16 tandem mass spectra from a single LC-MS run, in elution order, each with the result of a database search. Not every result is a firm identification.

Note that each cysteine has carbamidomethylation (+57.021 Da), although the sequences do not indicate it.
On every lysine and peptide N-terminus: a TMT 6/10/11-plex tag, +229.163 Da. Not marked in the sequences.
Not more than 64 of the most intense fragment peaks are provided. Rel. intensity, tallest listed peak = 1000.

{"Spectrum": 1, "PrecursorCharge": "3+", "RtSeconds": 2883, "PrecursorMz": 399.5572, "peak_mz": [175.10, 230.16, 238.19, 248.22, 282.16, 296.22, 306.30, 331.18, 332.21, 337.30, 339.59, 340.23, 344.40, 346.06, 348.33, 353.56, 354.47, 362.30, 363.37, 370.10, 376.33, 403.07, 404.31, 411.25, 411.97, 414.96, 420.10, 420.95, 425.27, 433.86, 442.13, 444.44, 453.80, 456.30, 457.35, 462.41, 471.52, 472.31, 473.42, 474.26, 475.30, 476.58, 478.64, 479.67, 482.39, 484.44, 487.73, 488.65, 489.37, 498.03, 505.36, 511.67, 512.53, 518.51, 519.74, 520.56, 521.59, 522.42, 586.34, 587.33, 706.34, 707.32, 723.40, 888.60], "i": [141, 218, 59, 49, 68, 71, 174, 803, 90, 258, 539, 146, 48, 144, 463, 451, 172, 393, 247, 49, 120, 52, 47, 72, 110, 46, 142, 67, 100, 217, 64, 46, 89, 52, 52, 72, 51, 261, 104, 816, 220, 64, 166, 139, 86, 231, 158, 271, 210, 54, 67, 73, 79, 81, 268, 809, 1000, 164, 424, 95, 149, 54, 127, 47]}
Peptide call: IENHE(me)GVR
P(correct): 0.90
Fragment annotation:
- 474.26: y4
- 331.18: y3
- 586.34: b3
- 362.30: b4^2
- 472.31: b2
- 475.30: y4 M+1
- 433.86: b5^2
- 306.30: y5^2
- 175.10: y1
- 723.40: b4
- 473.42: b2 M+1
- 587.33: b3 M+1
- 462.41: b6^2
- 456.30: y4-H2O
- 444.44: a2

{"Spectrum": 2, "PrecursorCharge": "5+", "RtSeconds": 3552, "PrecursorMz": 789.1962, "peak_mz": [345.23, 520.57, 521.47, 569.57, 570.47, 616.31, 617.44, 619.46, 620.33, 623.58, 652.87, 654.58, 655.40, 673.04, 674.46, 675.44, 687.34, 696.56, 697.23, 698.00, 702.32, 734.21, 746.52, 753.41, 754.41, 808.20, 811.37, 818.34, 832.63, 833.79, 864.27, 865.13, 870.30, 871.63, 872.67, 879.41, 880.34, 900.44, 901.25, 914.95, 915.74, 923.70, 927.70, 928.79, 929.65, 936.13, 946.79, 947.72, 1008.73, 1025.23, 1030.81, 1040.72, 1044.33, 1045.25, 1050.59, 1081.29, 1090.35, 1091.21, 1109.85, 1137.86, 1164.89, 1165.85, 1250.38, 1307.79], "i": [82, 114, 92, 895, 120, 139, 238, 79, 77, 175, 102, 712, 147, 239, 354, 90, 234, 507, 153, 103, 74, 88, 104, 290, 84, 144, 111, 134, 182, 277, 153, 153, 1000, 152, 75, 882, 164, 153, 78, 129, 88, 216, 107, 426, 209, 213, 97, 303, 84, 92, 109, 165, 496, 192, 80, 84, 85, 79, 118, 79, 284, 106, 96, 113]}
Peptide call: DGSP(ox)GGKGDRGENGSP(ox)GAP(ox)GAP(ox)GHP(ox)GPP(ox)GPVGPSGK
P(correct): 0.60
Fragment annotation:
- 870.30: y7
- 569.57: y10^2
- 879.41: b24^3
- 654.58: y12^2
- 696.56: b18^3
- 1044.33: b18^2
- 928.79: y18^2
- 674.46: y5
- 753.41: b20^3
- 1164.89: b21^2
- 833.79: b23^3
- 617.44: y4
- 923.70: b15^2
- 936.13: b26^3
- 623.58: b9^2
- 1040.72: y9
- 808.20: y15^2
- 520.57: y3
- 1307.79: y12
- 927.70: y8
- 675.44: y5 M+1
- 1008.73: b17^2
- 345.23: b1
- 1137.86: y10
- 619.46: y18^3

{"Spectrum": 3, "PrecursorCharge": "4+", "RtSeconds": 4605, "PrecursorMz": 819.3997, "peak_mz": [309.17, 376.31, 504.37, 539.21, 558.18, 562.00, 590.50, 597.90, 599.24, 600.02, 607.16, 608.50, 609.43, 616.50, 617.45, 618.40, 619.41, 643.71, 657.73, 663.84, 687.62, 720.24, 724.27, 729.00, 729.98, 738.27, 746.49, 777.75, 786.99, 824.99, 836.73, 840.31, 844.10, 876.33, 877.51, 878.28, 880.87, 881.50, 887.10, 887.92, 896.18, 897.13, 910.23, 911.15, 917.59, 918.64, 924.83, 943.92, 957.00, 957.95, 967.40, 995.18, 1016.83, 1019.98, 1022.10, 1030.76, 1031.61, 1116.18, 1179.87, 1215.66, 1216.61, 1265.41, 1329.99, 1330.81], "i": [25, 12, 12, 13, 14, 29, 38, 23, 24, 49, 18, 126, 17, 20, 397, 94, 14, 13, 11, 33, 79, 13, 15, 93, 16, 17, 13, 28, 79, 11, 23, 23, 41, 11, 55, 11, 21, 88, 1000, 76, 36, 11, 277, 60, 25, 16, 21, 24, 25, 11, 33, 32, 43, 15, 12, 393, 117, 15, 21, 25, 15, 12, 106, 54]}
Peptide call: GGP(ox)GERGEHGPP(ox)GPAGFP(ox)GAP(ox)GQNGEP(ox)GAK
P(correct): 0.65
Fragment annotation:
- 887.10: b26^3
- 617.45: y4
- 1030.76: b20^2
- 910.23: b17^2
- 608.50: y10^2
- 1329.99: b26^2
- 618.40: y4 M+1
- 729.00: y13^2
- 590.50: b10^2
- 995.18: b19^2
- 562.00: b9^2
- 309.17: y4^2
- 1215.66: y10
- 917.59: y7
- 836.73: b16^2
- 918.64: y7 M+1
- 1216.61: y10 M+1

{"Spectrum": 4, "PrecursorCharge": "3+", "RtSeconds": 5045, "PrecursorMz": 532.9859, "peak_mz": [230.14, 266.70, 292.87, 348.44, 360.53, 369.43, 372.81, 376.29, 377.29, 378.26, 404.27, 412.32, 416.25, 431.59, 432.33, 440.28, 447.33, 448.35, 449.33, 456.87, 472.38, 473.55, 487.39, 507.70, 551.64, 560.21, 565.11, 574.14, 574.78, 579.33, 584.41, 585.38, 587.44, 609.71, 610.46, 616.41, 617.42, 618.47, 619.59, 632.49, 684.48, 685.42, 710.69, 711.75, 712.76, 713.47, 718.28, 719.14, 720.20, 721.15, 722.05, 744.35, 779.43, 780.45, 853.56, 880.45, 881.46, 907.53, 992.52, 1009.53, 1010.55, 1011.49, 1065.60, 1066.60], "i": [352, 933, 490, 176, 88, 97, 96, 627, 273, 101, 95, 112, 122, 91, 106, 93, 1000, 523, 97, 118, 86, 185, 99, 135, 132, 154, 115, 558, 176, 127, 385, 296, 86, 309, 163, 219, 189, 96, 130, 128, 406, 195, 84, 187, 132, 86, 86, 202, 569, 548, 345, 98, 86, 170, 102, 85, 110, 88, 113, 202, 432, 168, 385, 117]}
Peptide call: PLSGTPAPN(deam)KR
P(correct): 0.95
Fragment annotation:
- 266.70: y2^2
- 292.87: b4^2
- 1065.60: b9
- 584.41: b4
- 507.70: y7^2
- 579.33: y9^2
- 456.87: y6^2
- 1066.60: b9 M+1
- 412.32: a2
- 853.56: b7
- 744.35: y4
- 372.81: y4^2
- 440.28: b2

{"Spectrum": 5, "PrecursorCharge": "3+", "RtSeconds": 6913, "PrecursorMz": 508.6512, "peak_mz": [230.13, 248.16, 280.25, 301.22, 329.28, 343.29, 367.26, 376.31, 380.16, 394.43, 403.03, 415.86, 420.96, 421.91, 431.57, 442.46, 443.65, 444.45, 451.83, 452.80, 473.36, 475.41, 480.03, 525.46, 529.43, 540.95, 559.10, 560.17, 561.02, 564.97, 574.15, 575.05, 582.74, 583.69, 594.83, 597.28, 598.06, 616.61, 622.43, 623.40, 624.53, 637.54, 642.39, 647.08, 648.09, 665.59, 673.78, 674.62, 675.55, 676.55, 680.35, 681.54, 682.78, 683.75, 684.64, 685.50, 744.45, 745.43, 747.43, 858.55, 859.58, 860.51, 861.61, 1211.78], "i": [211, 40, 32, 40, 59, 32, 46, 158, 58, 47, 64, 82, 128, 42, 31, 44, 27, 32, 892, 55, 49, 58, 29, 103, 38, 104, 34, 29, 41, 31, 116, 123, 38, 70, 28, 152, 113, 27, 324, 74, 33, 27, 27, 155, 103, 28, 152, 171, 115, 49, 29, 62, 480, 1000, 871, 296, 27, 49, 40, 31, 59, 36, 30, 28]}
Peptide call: KGE(me)DFVK
P(correct): 0.85
Fragment annotation:
- 451.83: b4^2
- 622.43: y3
- 376.31: y1
- 575.05: b6^2
- 525.46: b5^2
- 623.40: y3 M+1
- 475.41: y2
- 394.43: b3^2

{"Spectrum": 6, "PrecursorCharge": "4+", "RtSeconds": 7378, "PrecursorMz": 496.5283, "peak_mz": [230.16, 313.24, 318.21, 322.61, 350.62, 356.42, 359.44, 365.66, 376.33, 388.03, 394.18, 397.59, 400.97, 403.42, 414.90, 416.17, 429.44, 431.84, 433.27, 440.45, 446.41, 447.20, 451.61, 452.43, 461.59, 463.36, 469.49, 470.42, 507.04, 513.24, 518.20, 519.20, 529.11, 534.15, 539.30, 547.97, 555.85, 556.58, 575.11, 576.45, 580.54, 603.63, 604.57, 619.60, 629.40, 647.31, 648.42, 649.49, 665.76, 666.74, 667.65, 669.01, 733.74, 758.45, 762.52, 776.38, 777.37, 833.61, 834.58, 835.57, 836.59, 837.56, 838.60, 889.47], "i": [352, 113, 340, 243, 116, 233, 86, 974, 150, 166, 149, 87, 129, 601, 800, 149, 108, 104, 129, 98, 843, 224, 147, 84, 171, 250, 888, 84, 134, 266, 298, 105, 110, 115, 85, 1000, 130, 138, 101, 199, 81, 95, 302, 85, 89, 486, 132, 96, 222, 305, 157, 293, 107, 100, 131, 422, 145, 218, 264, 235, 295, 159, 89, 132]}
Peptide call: KIQHELEEAEE(me)R
P(correct): 0.45
Also possible: KLQHELEEAEE(me)R, probability 0.45
The I/L forms fit the peaks equally well.
Fragment annotation for the leading candidate:
- 547.97: b5^2
- 446.41: b7^3
- 414.90: b3^2
- 403.42: b6^3
- 647.31: y5
- 776.38: y6
- 318.21: y2
- 604.57: b6^2
- 518.20: y4
- 669.01: b7^2
- 447.20: y3
- 833.61: b10^2
- 777.37: y6 M+1
- 648.42: y5 M+1
- 889.47: y7
- 519.20: y4 M+1

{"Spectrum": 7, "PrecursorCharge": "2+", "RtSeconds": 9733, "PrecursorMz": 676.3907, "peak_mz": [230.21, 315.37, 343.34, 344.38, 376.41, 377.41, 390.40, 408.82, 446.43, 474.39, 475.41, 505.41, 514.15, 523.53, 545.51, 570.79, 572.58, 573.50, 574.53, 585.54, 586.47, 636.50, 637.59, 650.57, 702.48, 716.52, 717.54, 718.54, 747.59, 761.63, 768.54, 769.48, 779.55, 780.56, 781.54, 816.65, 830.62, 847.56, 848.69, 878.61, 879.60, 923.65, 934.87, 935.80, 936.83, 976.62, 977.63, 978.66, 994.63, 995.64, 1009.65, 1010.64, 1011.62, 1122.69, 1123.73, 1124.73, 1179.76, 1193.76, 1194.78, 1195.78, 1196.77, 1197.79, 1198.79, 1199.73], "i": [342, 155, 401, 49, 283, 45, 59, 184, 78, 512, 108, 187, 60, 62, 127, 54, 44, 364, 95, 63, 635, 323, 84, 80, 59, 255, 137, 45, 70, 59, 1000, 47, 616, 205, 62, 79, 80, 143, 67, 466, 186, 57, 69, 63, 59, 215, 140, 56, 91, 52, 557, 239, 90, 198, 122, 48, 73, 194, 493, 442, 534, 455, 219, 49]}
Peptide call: LMVE(me)MEK
P(correct): 0.90
Fragment annotation:
- 779.55: y4
- 1009.65: y6
- 474.39: b2
- 878.61: y5
- 343.34: b1
- 573.50: b3
- 636.50: y3
- 376.41: y1
- 716.52: b4
- 1010.64: y6 M+1
- 976.62: b6
- 780.56: y4 M+1
- 505.41: y2
- 879.60: y5 M+1
- 315.37: a1
- 847.56: b5
- 977.63: b6 M+1
- 717.54: b4 M+1
- 545.51: a3
- 475.41: b2 M+1
- 574.53: b3 M+1
- 637.59: y3 M+1
- 446.43: a2
- 848.69: b5 M+1
- 761.63: y4-H2O
- 390.40: y4^2
- 377.41: y1 M+1

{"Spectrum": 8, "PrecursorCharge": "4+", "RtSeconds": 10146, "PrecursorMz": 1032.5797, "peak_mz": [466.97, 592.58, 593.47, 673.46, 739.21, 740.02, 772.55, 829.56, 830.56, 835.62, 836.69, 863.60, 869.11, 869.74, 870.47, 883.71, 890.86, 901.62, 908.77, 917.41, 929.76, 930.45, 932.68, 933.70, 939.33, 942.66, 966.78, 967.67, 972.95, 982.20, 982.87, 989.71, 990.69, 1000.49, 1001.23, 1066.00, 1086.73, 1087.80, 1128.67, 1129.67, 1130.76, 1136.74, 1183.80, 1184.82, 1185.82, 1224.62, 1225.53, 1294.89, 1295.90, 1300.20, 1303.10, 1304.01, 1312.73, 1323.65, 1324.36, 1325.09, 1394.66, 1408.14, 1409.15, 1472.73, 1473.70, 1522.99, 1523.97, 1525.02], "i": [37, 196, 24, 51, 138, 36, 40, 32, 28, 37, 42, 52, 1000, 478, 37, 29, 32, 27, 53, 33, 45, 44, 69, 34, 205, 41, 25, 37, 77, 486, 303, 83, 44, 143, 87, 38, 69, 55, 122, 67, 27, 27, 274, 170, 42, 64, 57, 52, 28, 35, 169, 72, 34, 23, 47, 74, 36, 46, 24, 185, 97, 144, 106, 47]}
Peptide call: AENEVGIGEPSLPSRPVVAKDPIEPPGPPTNFK at M+1
P(correct): 0.70
Fragment annotation:
- 869.11: y20^3 or b21^3
- 1183.80: y9
- 939.33: y22^3 or b23^3
- 592.58: y9^2
- 1472.73: b24^2
- 1184.82: y9 M+1
- 1303.10: y20^2 or b21^2
- 1522.99: y12
- 1000.49: y24^3
- 1128.67: b9
- 1523.97: y12 M+1
- 989.71: y7
- 1086.73: y8
- 932.68: y6
- 1129.67: b9 M+1
- 1087.80: y8 M+1
- 673.46: b4
- 990.69: y7 M+1
- 942.66: b7
- 772.55: b5
- 835.62: y5
- 466.97: y6^2
- 1312.73: b11
- 933.70: y6 M+1
- 829.56: b6
- 883.71: b15^2

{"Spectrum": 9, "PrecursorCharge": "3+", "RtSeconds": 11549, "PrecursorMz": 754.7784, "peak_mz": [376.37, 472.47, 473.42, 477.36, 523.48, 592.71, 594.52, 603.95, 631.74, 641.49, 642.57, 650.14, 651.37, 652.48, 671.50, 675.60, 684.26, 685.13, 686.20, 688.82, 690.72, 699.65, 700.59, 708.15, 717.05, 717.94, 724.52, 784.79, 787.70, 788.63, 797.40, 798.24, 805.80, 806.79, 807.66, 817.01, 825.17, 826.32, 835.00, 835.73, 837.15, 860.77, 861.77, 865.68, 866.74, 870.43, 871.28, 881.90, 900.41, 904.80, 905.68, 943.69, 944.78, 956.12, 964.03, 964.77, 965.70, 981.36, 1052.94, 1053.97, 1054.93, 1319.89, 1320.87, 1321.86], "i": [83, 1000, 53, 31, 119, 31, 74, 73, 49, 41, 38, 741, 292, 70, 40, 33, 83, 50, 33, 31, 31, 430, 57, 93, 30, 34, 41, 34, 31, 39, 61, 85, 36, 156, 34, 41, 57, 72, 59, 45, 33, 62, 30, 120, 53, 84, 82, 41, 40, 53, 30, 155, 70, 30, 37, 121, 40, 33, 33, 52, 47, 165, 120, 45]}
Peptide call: LKGADPE(me)DVITGAFK
P(correct): 0.75
Also possible: LKGADPED(me)VITGAFK, probability 0.10
The doubt is over which residue is modified.
Fragment annotation for the leading candidate:
- 472.47: b5^2
- 650.14: b8^2
- 699.65: b9^2
- 1319.89: y10
- 806.79: b11^2
- 943.69: b5
- 964.77: y7
- 865.68: y6
- 1320.87: y10 M+1
- 523.48: y2
- 870.43: b13^2
- 376.37: y1
- 594.52: y3
- 944.78: b5 M+1
- 866.74: y6 M+1
- 965.70: y7 M+1
- 717.94: y11^2

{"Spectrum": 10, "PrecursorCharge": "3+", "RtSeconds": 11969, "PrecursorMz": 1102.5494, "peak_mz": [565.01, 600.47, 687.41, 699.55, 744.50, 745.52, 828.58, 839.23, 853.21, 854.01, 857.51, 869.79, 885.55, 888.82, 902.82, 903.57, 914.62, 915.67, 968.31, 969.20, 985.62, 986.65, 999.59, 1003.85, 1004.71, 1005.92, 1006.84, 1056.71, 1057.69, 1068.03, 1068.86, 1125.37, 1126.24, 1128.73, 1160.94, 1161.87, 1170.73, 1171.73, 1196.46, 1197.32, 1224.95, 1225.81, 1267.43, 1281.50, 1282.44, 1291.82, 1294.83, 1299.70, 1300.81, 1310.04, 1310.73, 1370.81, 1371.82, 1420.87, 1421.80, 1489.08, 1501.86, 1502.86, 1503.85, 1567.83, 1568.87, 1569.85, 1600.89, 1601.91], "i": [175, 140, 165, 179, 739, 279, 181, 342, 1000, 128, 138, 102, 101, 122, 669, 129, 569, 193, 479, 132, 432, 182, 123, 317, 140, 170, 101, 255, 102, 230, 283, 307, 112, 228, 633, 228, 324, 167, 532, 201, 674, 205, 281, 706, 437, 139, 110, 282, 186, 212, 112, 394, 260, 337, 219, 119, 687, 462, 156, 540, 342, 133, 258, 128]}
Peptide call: VTGLVEGNEYEFHVMAEN(deam)AAGIGPASGISR
P(correct): 0.45
Fragment annotation:
- 853.21: b13^2
- 744.50: y8
- 1281.50: b22^2
- 1224.95: b21^2
- 902.82: b14^2 or y26^3
- 1160.94: b19^2
- 914.62: y10
- 1567.83: b12
- 1196.46: b20^2
- 968.31: b15^2
- 985.62: y11
- 1568.87: b12 M+1
- 1420.87: b11
- 1003.85: b16^2
- 1125.37: b18^2
- 745.52: y8 M+1
- 1056.71: y12
- 1068.03: b17^2
- 1128.73: b9
- 1421.80: b11 M+1
- 915.67: y10 M+1
- 986.65: y11 M+1
- 828.58: b6
- 699.55: b5
- 565.01: b9^2
- 1171.73: y13
- 687.41: y7
- 600.47: b4
- 1291.82: b10
- 857.51: y9
- 1057.69: y12 M+1
- 885.55: b7

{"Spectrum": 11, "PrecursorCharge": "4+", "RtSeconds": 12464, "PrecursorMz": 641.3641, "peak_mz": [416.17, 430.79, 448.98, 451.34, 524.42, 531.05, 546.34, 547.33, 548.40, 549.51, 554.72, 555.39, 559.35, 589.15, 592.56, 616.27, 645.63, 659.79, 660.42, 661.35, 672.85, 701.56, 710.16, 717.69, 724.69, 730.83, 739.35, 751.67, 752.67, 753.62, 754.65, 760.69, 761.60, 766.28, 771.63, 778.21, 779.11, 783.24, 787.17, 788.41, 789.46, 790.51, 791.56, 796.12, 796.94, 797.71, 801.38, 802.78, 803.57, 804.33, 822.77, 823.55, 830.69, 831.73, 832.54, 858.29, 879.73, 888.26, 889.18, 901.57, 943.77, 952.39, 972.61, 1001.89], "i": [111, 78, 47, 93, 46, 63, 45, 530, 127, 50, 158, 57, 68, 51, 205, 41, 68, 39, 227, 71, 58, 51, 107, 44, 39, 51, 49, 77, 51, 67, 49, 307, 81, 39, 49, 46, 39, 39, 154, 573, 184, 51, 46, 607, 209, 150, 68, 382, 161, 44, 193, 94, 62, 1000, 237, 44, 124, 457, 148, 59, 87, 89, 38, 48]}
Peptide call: SVMLQIAATELEKEE(me)SRR
P(correct): 0.70
Also possible: SVMLQIAATELEKEESR(me)R, probability 0.10
The doubt is over which residue is modified.
Fragment annotation for the leading candidate:
- 831.73: y12^2
- 796.12: y11^2
- 788.41: b5
- 547.33: b3
- 888.26: y13^2
- 760.69: y10^2
- 660.42: b4
- 592.56: y13^3
- 789.46: b5 M+1
- 554.72: y12^3
- 787.17: y11-H2O^2
- 548.40: b3 M+1
- 416.17: b2
- 710.16: y9^2
- 952.39: y14^2
- 661.35: b4 M+1
- 901.57: b6
- 972.61: b7

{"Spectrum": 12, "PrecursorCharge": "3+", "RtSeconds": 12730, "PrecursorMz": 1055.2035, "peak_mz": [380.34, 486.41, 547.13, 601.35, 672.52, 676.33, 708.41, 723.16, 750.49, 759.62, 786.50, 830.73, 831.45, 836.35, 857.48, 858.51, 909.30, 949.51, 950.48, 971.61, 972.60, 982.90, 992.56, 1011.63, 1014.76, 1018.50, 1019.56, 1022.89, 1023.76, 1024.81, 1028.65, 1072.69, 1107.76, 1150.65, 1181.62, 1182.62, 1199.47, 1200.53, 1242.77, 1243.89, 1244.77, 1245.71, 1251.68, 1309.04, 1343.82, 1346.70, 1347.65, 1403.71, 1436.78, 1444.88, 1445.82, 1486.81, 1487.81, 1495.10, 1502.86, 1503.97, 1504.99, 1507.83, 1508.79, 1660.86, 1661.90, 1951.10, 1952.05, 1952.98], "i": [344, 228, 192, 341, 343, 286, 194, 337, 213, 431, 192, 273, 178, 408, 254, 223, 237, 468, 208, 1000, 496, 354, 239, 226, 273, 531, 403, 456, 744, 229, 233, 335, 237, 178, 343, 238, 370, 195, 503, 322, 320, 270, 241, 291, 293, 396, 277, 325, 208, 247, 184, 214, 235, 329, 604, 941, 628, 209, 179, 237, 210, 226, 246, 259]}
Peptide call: STEECLSYFGVSETTGLTPDQVKR at M+1
P(correct): 0.75
Fragment annotation:
- 971.61: y6
- 1502.86: b11
- 1018.50: b7-H2O
- 1242.77: y9
- 972.60: y6 M+1
- 949.51: b6
- 759.62: y4
- 836.35: b5
- 1019.56: b7-H2O M+1
- 1346.70: b9
- 1199.47: b8
- 982.90: y16^2
- 380.34: y4^2
- 672.52: y10^2
- 1181.62: b8-H2O
- 723.16: y11^2
- 1072.69: y7
- 1495.10: b23^2
- 1403.71: b10
- 1243.89: y9 M+1
- 1343.82: y10
- 1309.04: y21^2
- 676.33: b4
- 1347.65: b9 M+1
- 857.48: y5-NH3
- 1444.88: y11
- 1182.62: b8-H2O M+1
- 909.30: y15^2
- 1660.86: y13
- 1107.76: y18^2
- 486.41: y6^2
- 1661.90: y13 M+1
- 950.48: b6 M+1
- 1200.53: b8 M+1
- 786.50: b12-H2O^2
- 1445.82: y11 M+1
- 831.45: y13^2

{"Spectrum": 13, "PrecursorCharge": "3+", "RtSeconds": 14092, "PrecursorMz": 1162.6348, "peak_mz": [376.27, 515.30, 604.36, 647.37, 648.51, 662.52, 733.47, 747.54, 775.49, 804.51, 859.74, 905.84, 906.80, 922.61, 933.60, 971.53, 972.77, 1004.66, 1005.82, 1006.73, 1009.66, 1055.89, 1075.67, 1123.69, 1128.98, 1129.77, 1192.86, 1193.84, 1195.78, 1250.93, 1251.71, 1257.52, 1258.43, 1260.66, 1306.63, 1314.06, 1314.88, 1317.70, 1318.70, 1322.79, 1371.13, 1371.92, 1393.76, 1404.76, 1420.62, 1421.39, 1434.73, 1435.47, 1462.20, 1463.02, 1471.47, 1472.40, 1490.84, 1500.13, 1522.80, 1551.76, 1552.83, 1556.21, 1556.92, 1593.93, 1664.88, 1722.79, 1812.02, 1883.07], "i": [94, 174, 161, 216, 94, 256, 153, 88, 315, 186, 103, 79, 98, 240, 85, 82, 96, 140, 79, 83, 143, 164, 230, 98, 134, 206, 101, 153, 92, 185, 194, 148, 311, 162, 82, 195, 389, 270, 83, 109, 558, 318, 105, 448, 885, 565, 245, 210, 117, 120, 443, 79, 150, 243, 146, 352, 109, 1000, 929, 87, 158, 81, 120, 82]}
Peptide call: Q(deam)FAPIHAEAPEFIEMSVEQEILVTGIK
P(correct): 0.70
Fragment annotation:
- 1556.21: b26^2
- 1420.62: b23^2
- 1371.13: b22^2
- 1404.76: b11-NH3
- 1551.76: b12-NH3
- 647.37: y4
- 1314.06: b21^2
- 1257.52: b20^2
- 1128.98: b18^2
- 1552.83: b12-NH3 M+1
- 1393.76: a11
- 859.74: y6
- 972.77: y7
- 376.27: y1
- 648.51: y4 M+1
- 1195.78: b9
- 971.53: b15^2
- 905.84: b14^2

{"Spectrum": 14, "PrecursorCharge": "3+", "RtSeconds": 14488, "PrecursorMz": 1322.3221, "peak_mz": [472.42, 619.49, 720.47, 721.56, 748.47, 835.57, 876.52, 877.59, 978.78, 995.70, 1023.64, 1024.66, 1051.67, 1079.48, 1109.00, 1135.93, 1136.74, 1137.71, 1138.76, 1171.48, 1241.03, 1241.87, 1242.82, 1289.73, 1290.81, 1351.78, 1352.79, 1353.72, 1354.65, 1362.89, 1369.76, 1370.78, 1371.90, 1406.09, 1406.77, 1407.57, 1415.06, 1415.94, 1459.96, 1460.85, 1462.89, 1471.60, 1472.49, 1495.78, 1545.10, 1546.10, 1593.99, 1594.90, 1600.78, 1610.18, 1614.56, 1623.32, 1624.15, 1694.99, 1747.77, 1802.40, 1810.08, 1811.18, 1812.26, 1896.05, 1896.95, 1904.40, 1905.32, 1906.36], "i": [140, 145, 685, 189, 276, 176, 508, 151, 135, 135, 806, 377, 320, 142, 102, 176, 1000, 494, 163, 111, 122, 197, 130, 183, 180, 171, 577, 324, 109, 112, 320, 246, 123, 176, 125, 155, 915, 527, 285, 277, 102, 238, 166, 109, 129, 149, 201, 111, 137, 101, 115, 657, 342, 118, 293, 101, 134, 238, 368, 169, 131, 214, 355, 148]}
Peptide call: IEFEQFLPMMQAISN(deam)NKDQGGYEDFVEGLR
P(correct): 0.55
Also possible: IEFEQFLPMMQAISNN(deam)KDQGGYEDFVEGLR, probability 0.25; IEFEQFLPMMQAISNNKDQ(deam)GGYEDFVEGLR, probability 0.15
The doubt is over which residue is modified.
Fragment annotation for the leading candidate:
- 1136.74: b7
- 1415.06: y23^2
- 1023.64: b6
- 720.47: y6
- 1623.32: b24^2
- 876.52: b5
- 1137.71: b7 M+1
- 1024.66: b6 M+1
- 1812.26: y29^2
- 1369.76: y12
- 1747.77: y28^2
- 748.47: b4
- 1370.78: y12 M+1
- 1811.18: b27^2
- 1471.60: y24^2
- 721.56: y6 M+1
- 1289.73: b18-H2O^2
- 835.57: y7
- 1351.78: y12-H2O
- 1896.05: b29^2
- 877.59: b5 M+1
- 619.49: b3
- 1079.48: y17^2
- 472.42: b2
- 978.78: y15^2
- 1241.03: b17^2
- 1694.99: b12
- 1614.56: b24-H2O^2
- 1362.89: b19^2
- 1171.48: y19^2
- 1495.78: b10
- 1462.89: y24-H2O^2

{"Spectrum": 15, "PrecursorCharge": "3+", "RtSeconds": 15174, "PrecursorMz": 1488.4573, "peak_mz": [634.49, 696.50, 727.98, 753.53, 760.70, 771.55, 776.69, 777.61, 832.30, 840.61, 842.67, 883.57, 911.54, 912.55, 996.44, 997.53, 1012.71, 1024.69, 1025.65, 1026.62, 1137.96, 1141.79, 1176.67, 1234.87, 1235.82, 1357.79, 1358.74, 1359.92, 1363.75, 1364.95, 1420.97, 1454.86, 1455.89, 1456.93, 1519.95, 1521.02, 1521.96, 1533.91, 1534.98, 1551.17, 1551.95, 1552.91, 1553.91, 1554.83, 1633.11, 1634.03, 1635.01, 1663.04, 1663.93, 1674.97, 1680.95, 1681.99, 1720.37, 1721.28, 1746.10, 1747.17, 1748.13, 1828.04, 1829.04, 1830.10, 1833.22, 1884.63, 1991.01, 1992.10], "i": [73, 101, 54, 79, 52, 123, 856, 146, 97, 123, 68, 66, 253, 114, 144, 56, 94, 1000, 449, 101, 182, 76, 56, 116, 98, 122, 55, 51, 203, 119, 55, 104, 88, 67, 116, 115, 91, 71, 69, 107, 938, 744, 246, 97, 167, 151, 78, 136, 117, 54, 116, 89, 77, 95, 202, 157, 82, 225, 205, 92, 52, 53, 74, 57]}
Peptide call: GSGPPAGSALPIEGVILSLQDLIGYFEPPSEELQHEEK at M+1
P(correct): 0.55
Also possible: GSGPPAGSALPIEGVILSLQ(deam)DLIGYFEPPSEELQHEEK, probability 0.20
The extra dalton could be deamidation or an isotope peak.
Fragment annotation for the leading candidate:
- 1024.69: b10
- 1551.95: y11
- 776.69: y11^2
- 1552.91: y11 M+1
- 1025.65: b10 M+1
- 911.54: b9
- 1828.04: y13
- 1829.04: y13 M+1
- 1363.75: b13 or y36^3
- 1746.10: b17
- 1137.96: y17^2
- 1633.11: b16
- 1747.17: b17 M+1
- 1634.03: b16 M+1
- 771.55: y4
- 840.61: b8
- 1357.79: y9
- 1519.95: b15
- 1234.87: b12
- 1680.95: y12
- 1521.02: b15 M+1
- 912.55: b9 M+1
- 1454.86: y10
- 696.50: b6
- 1235.82: b12 M+1
- 1012.71: y6
- 1681.99: y12 M+1
- 1455.89: y10 M+1
- 1720.37: y28^2
- 1141.79: y7
- 1991.01: y14
- 634.49: y3
- 1533.91: y11-H2O
- 883.57: a9
- 1992.10: y14 M+1
- 1358.74: y9 M+1
- 1420.97: b14
- 727.98: y10^2
- 1833.22: b18
- 760.70: b15^2

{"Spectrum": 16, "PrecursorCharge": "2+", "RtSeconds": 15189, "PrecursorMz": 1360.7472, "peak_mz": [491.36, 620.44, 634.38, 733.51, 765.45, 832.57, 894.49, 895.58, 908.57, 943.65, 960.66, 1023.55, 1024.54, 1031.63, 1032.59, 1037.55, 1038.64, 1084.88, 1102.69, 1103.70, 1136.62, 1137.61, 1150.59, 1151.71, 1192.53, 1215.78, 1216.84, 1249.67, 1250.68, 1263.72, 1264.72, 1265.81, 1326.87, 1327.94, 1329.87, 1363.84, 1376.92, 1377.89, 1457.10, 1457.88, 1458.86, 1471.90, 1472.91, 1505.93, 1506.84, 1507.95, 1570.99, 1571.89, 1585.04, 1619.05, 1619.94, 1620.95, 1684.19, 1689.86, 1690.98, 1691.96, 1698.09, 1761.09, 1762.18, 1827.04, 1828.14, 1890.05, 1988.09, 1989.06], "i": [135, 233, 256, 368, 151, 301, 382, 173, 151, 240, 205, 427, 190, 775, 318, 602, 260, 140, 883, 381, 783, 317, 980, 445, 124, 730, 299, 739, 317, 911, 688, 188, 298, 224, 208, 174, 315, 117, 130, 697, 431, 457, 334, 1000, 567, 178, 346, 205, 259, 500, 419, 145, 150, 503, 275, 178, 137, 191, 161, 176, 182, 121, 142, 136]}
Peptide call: none found

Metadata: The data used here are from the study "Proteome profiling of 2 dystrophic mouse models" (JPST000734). Taxonomy: Mus musculus. Sample conditions: strain: C57BL/6 background; material: tibialis anterior muscle; health: mixed: healthy and Duchenne muscular dystrophy models; time: 16 weeks of age; multiplexed genotypes: wild type, mdx, mdx52 (3 mice each). Protease for the digest: trypsin. Spectra were acquired by CID fragmentation; the instrument was Q Exactive. The fragment scans are low resolution (about ±0.5 m/z).